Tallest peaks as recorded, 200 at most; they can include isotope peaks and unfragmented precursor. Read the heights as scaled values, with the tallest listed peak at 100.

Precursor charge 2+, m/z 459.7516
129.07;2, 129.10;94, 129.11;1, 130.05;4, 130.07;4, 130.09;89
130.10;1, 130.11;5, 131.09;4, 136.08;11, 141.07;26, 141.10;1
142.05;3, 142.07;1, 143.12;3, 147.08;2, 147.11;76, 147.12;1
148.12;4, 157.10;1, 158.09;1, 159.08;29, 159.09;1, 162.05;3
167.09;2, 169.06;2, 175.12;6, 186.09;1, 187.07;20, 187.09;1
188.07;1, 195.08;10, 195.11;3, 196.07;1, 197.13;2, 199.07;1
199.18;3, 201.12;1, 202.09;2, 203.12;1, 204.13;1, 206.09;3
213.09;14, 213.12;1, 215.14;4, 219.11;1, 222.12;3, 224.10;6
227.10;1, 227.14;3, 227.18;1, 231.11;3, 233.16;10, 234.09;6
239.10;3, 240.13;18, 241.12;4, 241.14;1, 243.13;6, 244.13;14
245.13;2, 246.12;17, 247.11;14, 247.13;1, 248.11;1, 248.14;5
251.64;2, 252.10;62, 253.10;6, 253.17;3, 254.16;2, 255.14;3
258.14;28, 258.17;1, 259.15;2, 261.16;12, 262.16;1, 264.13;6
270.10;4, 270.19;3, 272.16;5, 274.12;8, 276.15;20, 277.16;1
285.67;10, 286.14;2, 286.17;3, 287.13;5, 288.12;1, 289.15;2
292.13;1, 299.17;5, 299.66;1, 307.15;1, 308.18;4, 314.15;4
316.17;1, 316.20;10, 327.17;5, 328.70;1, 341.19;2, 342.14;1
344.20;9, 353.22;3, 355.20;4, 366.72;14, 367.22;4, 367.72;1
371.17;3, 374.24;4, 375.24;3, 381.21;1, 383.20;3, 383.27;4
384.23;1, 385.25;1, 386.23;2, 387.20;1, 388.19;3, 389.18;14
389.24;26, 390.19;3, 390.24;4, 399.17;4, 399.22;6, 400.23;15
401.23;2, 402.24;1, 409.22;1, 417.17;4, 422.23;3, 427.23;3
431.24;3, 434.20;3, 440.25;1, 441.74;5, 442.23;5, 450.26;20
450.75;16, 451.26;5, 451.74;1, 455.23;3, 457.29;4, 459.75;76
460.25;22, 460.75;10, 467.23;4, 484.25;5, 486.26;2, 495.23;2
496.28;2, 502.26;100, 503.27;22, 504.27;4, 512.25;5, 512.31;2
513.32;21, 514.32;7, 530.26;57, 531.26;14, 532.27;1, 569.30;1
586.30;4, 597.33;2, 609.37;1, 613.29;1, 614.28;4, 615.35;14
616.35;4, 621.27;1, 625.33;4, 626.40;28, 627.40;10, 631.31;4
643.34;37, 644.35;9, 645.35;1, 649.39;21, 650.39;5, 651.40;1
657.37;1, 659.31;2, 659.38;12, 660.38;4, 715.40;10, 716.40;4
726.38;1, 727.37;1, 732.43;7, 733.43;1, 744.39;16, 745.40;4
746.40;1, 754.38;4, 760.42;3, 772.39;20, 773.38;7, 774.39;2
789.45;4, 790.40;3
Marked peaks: 147.11: y1, 276.15: y2, 389.24: y3, 760.42: y6, 159.08: b1, 530.26: b4, 643.34: b5, 772.39: b6, 129.10: y1-H2O, 130.09: y1-NH3, 258.14: y2-H2O, 486.26: y4-NH3, 512.25: b4-H2O, 625.33: b5-H2O, 754.38: b6-H2O, 502.26: a4, 744.39: a6, 450.75: parent-H2O++, 459.75: parent++, 131.09: y1-NH3 isotope, 148.12: y1 isotope, 259.15: y2-H2O isotope, 277.16: y2 isotope, 390.24: y3 isotope, 451.26: parent-H2O++ isotope, 460.25: parent++ isotope, 460.75: parent++ 2nd isotope, 503.27: a4 isotope, 504.27: a4 2nd isotope, 531.26: b4 isotope, 532.27: b4 2nd isotope, 644.35: b5 isotope, 645.35: b5 2nd isotope, 773.38: b6 isotope, 774.39: b6 2nd isotope
ID: [Carbamidomethyl]-TKENLEK (75%) / other (25%)

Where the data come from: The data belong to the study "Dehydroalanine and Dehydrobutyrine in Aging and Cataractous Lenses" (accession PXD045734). The origin of the sample is Homo sapiens. Experimental condition: material: lens fiber cells; extract: urea-insoluble fraction; lens region: inner nucleus. Digestion of the proteins employed trypsin. Which instrument and fragmentation? Q Exactive and HCD.